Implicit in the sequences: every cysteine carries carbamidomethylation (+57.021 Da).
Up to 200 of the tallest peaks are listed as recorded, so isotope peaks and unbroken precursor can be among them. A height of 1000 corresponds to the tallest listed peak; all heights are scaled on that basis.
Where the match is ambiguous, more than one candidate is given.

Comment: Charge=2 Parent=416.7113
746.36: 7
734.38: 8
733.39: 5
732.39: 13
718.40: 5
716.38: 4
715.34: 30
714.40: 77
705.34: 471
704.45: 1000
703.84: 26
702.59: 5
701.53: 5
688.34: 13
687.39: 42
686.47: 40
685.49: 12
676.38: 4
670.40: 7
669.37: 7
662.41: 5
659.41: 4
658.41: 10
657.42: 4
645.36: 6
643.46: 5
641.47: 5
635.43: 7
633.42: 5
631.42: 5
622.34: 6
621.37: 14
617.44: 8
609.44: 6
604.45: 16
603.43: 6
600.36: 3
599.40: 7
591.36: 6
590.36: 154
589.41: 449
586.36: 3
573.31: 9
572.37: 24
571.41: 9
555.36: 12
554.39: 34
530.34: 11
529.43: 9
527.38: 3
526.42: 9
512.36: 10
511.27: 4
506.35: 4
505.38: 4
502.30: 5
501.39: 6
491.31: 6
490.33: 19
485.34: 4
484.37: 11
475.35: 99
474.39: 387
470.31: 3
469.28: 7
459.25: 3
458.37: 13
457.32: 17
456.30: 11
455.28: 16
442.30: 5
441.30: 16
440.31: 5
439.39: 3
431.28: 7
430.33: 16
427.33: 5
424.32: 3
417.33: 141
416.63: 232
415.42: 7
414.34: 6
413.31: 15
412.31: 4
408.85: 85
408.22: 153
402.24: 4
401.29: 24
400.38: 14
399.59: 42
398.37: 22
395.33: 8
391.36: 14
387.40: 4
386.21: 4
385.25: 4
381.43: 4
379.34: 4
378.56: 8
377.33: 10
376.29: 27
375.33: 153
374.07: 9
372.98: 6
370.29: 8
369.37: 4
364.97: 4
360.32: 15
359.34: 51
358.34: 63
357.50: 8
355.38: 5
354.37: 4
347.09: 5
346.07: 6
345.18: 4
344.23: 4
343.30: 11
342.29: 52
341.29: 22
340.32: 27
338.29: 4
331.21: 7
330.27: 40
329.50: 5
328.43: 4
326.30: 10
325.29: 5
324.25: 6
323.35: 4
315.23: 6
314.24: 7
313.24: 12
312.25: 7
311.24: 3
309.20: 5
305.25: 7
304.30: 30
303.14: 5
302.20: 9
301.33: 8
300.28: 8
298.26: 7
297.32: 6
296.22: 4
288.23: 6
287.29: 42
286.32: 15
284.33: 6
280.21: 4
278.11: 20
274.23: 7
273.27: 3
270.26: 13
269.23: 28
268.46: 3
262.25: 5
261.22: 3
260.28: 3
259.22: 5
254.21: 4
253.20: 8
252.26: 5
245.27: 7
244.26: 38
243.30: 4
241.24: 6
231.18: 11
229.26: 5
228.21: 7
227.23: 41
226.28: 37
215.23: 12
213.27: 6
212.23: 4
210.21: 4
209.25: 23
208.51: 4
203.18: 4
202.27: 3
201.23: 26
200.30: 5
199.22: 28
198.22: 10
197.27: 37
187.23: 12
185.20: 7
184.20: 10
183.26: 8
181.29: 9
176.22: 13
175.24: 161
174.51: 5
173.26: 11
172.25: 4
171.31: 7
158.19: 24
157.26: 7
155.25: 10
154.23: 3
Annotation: 175.24 -> y1; 304.30 -> y2; 375.33 -> y3; 474.39 -> y4; 589.41 -> y5; 704.45 -> y6; 244.26 -> b2; 158.19 -> y1-NH3; 287.29 -> y2-NH3; 358.34 -> y3-NH3; 572.37 -> y5-NH3; 686.47 -> y6-H2O; 687.39 -> y6-NH3; 226.28 -> b2-H2O; 227.23 -> b2-NH3; 342.29 -> b3-NH3; 376.29 -> y3 iso1; 475.35 -> y4 iso1; 573.31 -> y5-NH3 iso1; 590.36 -> y5 iso1; 688.34 -> y6-NH3 iso1; 705.34 -> y6 iso1
What it could be:
  KDDVAER (confidence 0.99)
Modified residues: none
Calculated monoisotopic mass: 831.4086 Da
Precursor error: -0.7 ppm
Bonds covered: 6 of 6
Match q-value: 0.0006

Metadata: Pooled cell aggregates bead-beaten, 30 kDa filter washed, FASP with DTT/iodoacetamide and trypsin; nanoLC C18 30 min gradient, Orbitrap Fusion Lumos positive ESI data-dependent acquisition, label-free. Sample conditions: organism: enrichment culture (Acetobacterium wieringae and Comamonas sp.); material: cells; medium: H2/bicarbonate minimal medium; treatment: isoprene; time: 10 days. For digestion, trypsin was used. Instrument: Orbitrap Fusion Lumos; fragmentation: HCD. Fragment masses are of low resolution, good to about 0.5 m/z.